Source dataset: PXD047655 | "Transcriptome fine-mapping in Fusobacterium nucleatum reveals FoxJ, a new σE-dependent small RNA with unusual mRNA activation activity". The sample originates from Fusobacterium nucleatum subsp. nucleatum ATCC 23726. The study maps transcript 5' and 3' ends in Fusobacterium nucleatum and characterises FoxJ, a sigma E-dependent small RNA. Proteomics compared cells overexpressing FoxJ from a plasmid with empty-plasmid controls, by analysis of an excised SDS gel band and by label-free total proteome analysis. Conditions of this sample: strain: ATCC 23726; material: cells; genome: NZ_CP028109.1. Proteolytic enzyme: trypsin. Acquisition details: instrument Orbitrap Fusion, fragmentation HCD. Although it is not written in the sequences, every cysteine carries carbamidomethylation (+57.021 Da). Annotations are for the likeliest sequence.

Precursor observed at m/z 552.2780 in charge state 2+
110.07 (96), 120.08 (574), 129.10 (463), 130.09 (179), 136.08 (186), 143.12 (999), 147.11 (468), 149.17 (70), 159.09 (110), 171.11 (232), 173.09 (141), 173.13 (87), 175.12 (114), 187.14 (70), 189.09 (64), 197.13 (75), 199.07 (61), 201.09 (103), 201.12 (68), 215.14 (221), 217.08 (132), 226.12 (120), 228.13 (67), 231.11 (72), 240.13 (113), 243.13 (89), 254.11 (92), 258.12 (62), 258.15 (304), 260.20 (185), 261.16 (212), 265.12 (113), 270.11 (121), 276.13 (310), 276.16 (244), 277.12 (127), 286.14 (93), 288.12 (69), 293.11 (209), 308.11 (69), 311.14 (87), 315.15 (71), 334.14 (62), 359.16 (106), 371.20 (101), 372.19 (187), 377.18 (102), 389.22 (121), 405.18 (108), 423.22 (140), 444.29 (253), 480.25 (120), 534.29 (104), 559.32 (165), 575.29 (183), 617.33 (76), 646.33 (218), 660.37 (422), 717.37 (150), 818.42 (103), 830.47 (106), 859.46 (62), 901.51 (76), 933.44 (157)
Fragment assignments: 147.11 y1 +K, 261.16 y2 +N, 389.22 y3 +Q, 575.29 y4 +W, 646.33 y5 +A, 717.37 y6 +A, 818.42 y7 +T, 933.44 y8 +D, 171.11 b2 +GI, 286.14 b3 +D, 129.10 y1-H2O, 130.09 y1-NH3, 371.20 y3-H2O, 372.19 y3-NH3, 143.12 a2, 258.15 a3, 270.11 internal DTA-H2O, 288.12 internal DTA, 359.16 internal DTAA, 159.09 immonium W
Hits:
1) GIDTAAWQNK, very strong
Modifications: none
Elemental formula: C48H74N14O16
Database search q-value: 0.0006
Protein: Hep/Hag repeat protein (HMPREF0397_0351, D5RAW6)
Organism: Fusobacterium nucleatum